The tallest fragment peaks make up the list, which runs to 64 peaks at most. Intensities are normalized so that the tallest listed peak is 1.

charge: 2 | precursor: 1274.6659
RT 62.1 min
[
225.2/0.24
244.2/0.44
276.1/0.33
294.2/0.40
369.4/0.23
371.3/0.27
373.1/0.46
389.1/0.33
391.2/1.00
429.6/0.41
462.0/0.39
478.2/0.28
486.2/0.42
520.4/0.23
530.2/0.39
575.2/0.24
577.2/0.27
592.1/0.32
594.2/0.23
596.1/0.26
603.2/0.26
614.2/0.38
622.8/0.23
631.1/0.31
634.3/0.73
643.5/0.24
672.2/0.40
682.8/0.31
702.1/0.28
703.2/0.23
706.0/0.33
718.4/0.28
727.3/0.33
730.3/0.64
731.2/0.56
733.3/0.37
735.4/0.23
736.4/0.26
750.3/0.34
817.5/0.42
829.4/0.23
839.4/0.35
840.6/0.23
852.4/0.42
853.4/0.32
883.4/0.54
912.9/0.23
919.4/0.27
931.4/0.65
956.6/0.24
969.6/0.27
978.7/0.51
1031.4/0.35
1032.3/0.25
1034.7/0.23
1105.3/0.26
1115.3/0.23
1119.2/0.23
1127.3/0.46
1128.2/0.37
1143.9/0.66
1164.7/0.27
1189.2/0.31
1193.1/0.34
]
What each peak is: [(225.2, "b2"), (276.1, "y2-H2O"), (294.2, "y2"), (373.1, "y3-H2O"), (391.2, "y3"), (478.2, "y4"), (575.2, "b6-H2O or y5-NH3"), (592.1, "y5"), (730.3, "b7"), (817.5, "b8"), (852.4, "y7"), (931.4, "b9"), (978.7, "y17²⁺"), (1127.3, "y20²⁺")]
Putative peptide: [Gln->pyro-Glu]-QLAPSLHSNVLNPNIDFLNSPFK
Match probability: 0.99
Chemical formula: C117H178N30O34
Calculated monoisotopic mass: 2547.3122 Da
Precursor mass error: +2.0 ppm
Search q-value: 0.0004
Protein: Polyketide synthase PksL (pksL, Q05470)
Protein positions: 2299-2321
Order taken from the database: Q1-L2, P4-L6, V10-D16, F17-L18, F22-K23

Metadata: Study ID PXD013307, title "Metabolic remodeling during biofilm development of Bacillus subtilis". The sample was prepared from Bacillus subtilis subsp. subtilis NCIB 3610 = ATCC 6051 = DSM 10. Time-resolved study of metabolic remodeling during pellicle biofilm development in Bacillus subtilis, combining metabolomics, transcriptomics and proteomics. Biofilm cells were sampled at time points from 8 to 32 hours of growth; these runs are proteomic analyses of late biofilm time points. Conditions of this sample: strain: NCIB 3610; material: pellicle biofilm cells; time: 28 h. Proteolysis was carried out with trypsin. Fragmentation was carried out by HCD. Expect fragment mass errors of up to 0.5 m/z.